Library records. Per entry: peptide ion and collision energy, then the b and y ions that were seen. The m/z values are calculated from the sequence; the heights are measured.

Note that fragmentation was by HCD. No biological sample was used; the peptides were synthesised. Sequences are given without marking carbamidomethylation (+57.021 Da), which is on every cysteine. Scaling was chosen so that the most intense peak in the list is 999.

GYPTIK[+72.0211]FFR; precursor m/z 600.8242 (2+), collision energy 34
175.119 / 156 y1; 221.092 / 60 b2; 318.145 / 5 b3; 322.187 / 104 y2
335.190 / 20 y4(2+); 391.732 / 52 y5(2+); 419.193 / 6 b4; 442.255 / 21 y6(2+)
469.256 / 288 y3; 490.782 / 671 y7(2+); 572.313 / 8 y8(2+); 669.372 / 635 y4
782.456 / 753 y5; 883.504 / 960 y6; 980.556 / 999 y7

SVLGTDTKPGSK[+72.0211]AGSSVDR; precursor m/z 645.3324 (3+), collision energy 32
175.119 / 286 y1; 187.108 / 999 b2; 195.111 / 7 y3(2+); 282.143 / 4 y5(2+)
290.146 / 22 y2; 300.192 / 85 b3; 389.214 / 27 y3; 458.261 / 27 b5
476.246 / 49 y4; 522.272 / 4 b11(2+); 563.278 / 59 y5; 566.783 / 110 y11(2+)
573.288 / 20 b6; 620.300 / 208 y6; 622.330 / 68 b12(2+); 630.831 / 40 y12(2+)
657.849 / 2 b13(2+); 681.355 / 73 y13(2+); 686.359 / 10 b14(2+); 691.337 / 227 y7
738.868 / 20 y14(2+); 789.392 / 151 y15(2+); 802.430 / 1 b8; 817.903 / 190 y16(2+)
874.445 / 75 y17(2+); 891.453 / 10 y8; 978.485 / 10 y9; 1035.506 / 21 y10
1043.537 / 1 b11; 1132.559 / 518 y11; 1260.654 / 2 y12; 1361.702 / 9 y13

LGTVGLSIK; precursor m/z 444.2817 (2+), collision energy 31
147.113 / 999 y1; 171.113 / 65 b2; 260.197 / 70 y2; 347.229 / 520 y3
387.740 / 27 y8(2+); 428.250 / 185 b5; 460.313 / 116 y4; 517.334 / 92 y5
628.366 / 63 b7; 774.472 / 345 y8

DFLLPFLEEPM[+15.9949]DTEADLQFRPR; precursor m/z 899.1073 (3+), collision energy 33
175.119 / 215 y1; 263.103 / 999 b2; 272.172 / 91 y2; 376.187 / 554 b3
616.823 / 92 y10(2+); 796.380 / 133 y13(2+); 816.484 / 139 y6; 925.423 / 117 y15(2+)
981.965 / 127 y16(2+); 1055.499 / 110 y17(2+); 1104.026 / 556 y18(2+); 1232.638 / 141 y10

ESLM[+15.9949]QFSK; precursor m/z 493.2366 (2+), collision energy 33
147.113 / 942 y1; 217.082 / 150 b2; 234.145 / 870 y2; 328.657 / 73 y5(2+)
330.166 / 40 b3; 381.213 / 602 y3; 385.199 / 157 y6(2+); 428.715 / 21 y7(2+)
509.272 / 533 y4; 605.260 / 13 b5; 656.307 / 999 y5; 769.391 / 258 y6
856.423 / 108 y7

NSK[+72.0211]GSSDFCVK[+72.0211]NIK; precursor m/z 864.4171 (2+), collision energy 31
147.113 / 419 y1; 202.082 / 147 b2; 260.197 / 110 y2; 374.240 / 427 y3
402.198 / 917 b3; 448.193 / 152 b8(2+); 459.220 / 138 b4; 574.356 / 999 y4
577.743 / 13 b10(2+); 591.795 / 60 y9(2+); 633.284 / 19 b6; 673.424 / 95 y5
734.822 / 126 b12(2+); 1269.614 / 17 y10; 1326.636 / 52 y11

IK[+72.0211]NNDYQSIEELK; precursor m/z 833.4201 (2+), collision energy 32
147.113 / 503 y1; 260.197 / 299 y2; 314.207 / 999 b2; 389.239 / 119 y3
428.250 / 94 b3; 505.264 / 3 y8(2+); 518.241 / 19 b8(2+); 518.282 / 343 y4
631.366 / 38 y5; 639.304 / 18 b10(2+); 657.320 / 107 b5; 718.398 / 430 y6
760.367 / 34 b12(2+); 776.878 / 88 y12(2+); 820.384 / 47 b6; 846.457 / 249 y7
948.442 / 14 b7; 1009.520 / 309 y8; 1124.547 / 122 y9; 1238.590 / 148 y10
1352.633 / 481 y11; 1519.728 / 6 b12; 1552.749 / 24 y12

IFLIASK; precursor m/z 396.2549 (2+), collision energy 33
147.113 / 355 y1; 234.145 / 729 y2; 261.160 / 759 b2; 305.182 / 999 y3
374.244 / 187 b3; 418.266 / 462 y4; 531.350 / 583 y5; 678.419 / 466 y6

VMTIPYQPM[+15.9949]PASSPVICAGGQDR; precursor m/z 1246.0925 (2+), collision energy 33
175.119 / 200 y1; 231.116 / 592 b2; 290.146 / 55 y2; 332.164 / 999 b3
445.248 / 81 b4; 475.226 / 59 y4; 532.247 / 230 y5; 603.284 / 207 y6

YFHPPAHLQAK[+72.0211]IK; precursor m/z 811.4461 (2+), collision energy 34
147.113 / 240 y1; 260.197 / 124 y2; 448.198 / 765 b3; 460.313 / 53 y3
539.324 / 65 y9(2+); 545.251 / 51 b4; 581.793 / 72 b10(2+); 587.851 / 605 y10(2+)
656.380 / 86 y11(2+); 659.409 / 69 y5; 681.851 / 87 b11(2+); 772.493 / 103 y6
909.552 / 66 y7; 1077.641 / 230 y9; 1162.579 / 59 b10; 1174.694 / 999 y10
1362.695 / 62 b11

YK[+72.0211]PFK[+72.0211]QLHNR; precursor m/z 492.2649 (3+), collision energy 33
175.119 / 427 y1; 213.614 / 35 y3(2+); 289.162 / 226 y2; 364.187 / 215 b2
426.221 / 423 y3; 434.243 / 161 y6(2+); 507.778 / 338 y7(2+); 539.305 / 537 y4
556.304 / 999 y8(2+); 656.362 / 29 y9(2+); 667.363 / 431 y5; 867.480 / 599 y6
1014.548 / 391 y7

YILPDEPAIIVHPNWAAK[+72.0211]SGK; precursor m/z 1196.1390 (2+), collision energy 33
147.113 / 185 y1; 277.155 / 650 b2; 291.166 / 170 y3; 491.282 / 140 y4
562.320 / 171 y5; 633.357 / 127 y6; 819.436 / 110 y7; 830.962 / 186 y15(2+)
899.451 / 145 b8; 933.479 / 110 y8; 1001.523 / 245 y18(2+); 1030.532 / 999 y9
1167.591 / 376 y10; 1266.659 / 214 y11; 1379.743 / 270 y12; 1492.827 / 101 y13
1660.917 / 291 y15

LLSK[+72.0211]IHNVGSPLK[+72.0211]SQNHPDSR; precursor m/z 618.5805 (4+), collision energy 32
175.119 / 191 y1; 227.175 / 300 b2; 237.619 / 20 y4(2+); 262.151 / 999 y2
306.148 / 7 y5(2+); 314.207 / 89 b3; 363.170 / 31 y6(2+); 450.897 / 93 y11(3+)
470.715 / 103 y8(2+); 474.231 / 376 y4; 479.908 / 18 y12(3+); 540.310 / 20 b14(3+)
570.773 / 128 y9(2+); 611.290 / 40 y5; 615.638 / 143 y16(3+); 627.315 / 69 y10(2+)
653.333 / 217 y17(3+); 675.842 / 295 y11(2+); 719.358 / 104 y12(2+); 720.038 / 111 y18(3+)
725.333 / 57 y6; 747.868 / 205 y13(2+); 749.049 / 825 y19(3+); 766.401 / 11 b20(3+)
786.744 / 307 y20(3+); 797.403 / 70 y14(2+); 854.424 / 144 y15(2+); 922.954 / 198 y16(2+)
940.423 / 294 y8; 1105.582 / 25 b19(2+); 1140.539 / 88 y9; 1218.684 / 4 b11
1253.623 / 4 y10; 1350.676 / 27 y11

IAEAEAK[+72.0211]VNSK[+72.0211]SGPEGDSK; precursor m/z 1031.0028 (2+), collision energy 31
147.113 / 253 y1; 185.128 / 539 b2; 314.171 / 311 b3; 385.208 / 690 b4
514.251 / 523 b5; 632.289 / 77 y6; 689.310 / 429 y7; 715.362 / 166 b13(2+)
776.342 / 866 y8; 785.404 / 174 b7; 828.410 / 65 b15(2+); 884.472 / 152 b8
1063.490 / 571 y10; 1177.533 / 999 y11; 1276.602 / 434 y12; 1476.718 / 453 y13
1547.755 / 52 y14